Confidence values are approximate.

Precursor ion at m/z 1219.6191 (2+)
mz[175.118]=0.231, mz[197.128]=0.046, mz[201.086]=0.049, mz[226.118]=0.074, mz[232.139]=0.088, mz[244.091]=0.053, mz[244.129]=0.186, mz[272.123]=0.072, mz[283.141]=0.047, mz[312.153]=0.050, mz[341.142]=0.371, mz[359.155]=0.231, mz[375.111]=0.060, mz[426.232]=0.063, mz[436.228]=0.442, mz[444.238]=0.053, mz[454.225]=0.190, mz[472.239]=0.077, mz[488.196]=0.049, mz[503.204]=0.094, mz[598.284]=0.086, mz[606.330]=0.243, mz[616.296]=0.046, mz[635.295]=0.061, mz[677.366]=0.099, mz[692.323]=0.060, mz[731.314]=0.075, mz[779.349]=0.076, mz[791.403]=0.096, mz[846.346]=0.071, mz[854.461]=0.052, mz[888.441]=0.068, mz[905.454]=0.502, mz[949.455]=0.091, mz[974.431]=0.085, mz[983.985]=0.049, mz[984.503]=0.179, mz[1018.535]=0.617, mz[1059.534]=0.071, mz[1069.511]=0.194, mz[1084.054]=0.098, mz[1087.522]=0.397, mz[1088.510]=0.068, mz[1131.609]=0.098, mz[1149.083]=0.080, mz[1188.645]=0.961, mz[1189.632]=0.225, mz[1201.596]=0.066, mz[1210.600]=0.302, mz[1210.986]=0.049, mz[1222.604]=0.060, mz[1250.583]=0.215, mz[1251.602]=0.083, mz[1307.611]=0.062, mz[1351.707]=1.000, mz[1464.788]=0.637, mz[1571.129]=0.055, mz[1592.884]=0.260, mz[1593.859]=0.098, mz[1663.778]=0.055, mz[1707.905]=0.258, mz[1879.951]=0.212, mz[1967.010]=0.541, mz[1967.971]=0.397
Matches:
  AAESISGDDKLYGIINNAGIGFGR | confident
Modified residues: none
Calculated mass: 2437.2238 Da
Precursor mass error: -0.0 ppm
Share of listed intensity explained: 80%
Bond coverage: 19 of 23
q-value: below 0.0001
Source protein: NAD(P)-binding protein (PHATRDRAFT_45918, B7FZ57)
Protein positions: 82-105
Order not fixed by the main ion series: A1-E3, G19-I20, G21-F22
Peak identities:
mz[175.118]=0.231 [y1], mz[197.128]=0.046 [?], mz[201.086]=0.049 [internal AE], mz[226.118]=0.074 [?], mz[232.139]=0.088 [y2], mz[244.091]=0.053 [?], mz[244.129]=0.186 [a3], mz[272.123]=0.072 [b3], mz[283.141]=0.047 [?], mz[312.153]=0.050 [?], mz[341.142]=0.371 [b4-H2O], mz[359.155]=0.231 [b4], mz[375.111]=0.060 [internal SGDD], mz[426.232]=0.063 [?], mz[436.228]=0.442 [y4], mz[444.238]=0.053 [?], mz[454.225]=0.190 [b5-H2O], mz[472.239]=0.077 [b5], mz[488.196]=0.049 [?], mz[503.204]=0.094 [?], mz[598.284]=0.086 [b7-H2O], mz[606.330]=0.243 [y6], mz[616.296]=0.046 [b7], mz[635.295]=0.061 [?], mz[677.366]=0.099 [y7], mz[692.323]=0.060 [?], mz[731.314]=0.075 [b8], mz[779.349]=0.076 [?], mz[791.403]=0.096 [y8], mz[846.346]=0.071 [b9], mz[854.461]=0.052 [y16++], mz[888.441]=0.068 [y9-NH3], mz[905.454]=0.502 [y9], mz[949.455]=0.091 [?], mz[974.431]=0.085 [b10], mz[983.985]=0.049 [y19++], mz[984.503]=0.179 [?], mz[1018.535]=0.617 [y10], mz[1059.534]=0.071 [?], mz[1069.511]=0.194 [b11-H2O], mz[1084.054]=0.098 [y21++], mz[1087.522]=0.397 [b11], mz[1088.510]=0.068 [?], mz[1131.609]=0.098 [y11], mz[1149.083]=0.080 [?], mz[1188.645]=0.961 [y12], mz[1189.632]=0.225 [?], mz[1201.596]=0.066 [?], mz[1210.600]=0.302 [parent-H2O++], mz[1210.986]=0.049 [?], mz[1222.604]=0.060 [?], mz[1250.583]=0.215 [b12], mz[1251.602]=0.083 [?], mz[1307.611]=0.062 [b13], mz[1351.707]=1.000 [y13], mz[1464.788]=0.637 [y14], mz[1571.129]=0.055 [?], mz[1592.884]=0.260 [y15], mz[1593.859]=0.098 [?], mz[1663.778]=0.055 [?], mz[1707.905]=0.258 [y16], mz[1879.951]=0.212 [y18], mz[1967.010]=0.541 [y19], mz[1967.971]=0.397 [?]

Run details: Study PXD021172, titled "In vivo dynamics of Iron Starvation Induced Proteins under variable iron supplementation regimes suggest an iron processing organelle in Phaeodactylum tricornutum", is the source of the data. The sample derives from Phaeodactylum tricornutum. The sample: material: cells. The digestion used trypsin. Mass spectrometer used: Q Exactive Plus.